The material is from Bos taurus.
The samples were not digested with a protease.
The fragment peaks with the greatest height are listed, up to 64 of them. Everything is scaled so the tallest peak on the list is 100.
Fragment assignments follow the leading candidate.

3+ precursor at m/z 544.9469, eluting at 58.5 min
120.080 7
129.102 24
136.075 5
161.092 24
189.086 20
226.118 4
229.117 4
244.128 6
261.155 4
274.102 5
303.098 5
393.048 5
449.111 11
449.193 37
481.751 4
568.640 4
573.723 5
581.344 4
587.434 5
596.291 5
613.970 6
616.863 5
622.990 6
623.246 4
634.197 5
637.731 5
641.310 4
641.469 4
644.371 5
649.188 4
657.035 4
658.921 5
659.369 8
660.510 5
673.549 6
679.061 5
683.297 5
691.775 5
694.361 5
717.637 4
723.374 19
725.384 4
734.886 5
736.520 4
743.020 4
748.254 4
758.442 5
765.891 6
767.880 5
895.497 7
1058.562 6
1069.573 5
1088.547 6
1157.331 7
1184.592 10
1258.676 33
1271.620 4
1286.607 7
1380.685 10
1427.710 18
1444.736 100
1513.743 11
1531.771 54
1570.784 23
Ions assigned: y2 +KN = 261.155, y6 = 659.369, y7 +V = 758.442, y8 +H = 895.497, y9 +Y = 1058.562, y11 +SL = 1258.676, y12^2 +E = 694.361, y13 +G = 1444.736, y14 +S = 1531.771, b2 +TS = 189.086, y2-NH3 = 244.128, y13-NH3 = 1427.710, a2 = 161.092, internal-LD = 229.117, internal-SGE = 274.102, imm Y = 136.075
Plausible peptides:
* TSGESLYHVLGLDKN, 0.99
Chemical formula: C71H113N19O25
Calculated monoisotopic mass: 1631.8155 Da
Backbone bonds with an ion: 9 of 14
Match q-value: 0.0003
Protein match: DnaJ homolog subfamily C member 5 (DNAJC5, Q29455)
Organism: Bos taurus
Measured neutral mass: 1631.819 Da
Residues the ladder does not order: S5-L6, L10-D13, K14-N15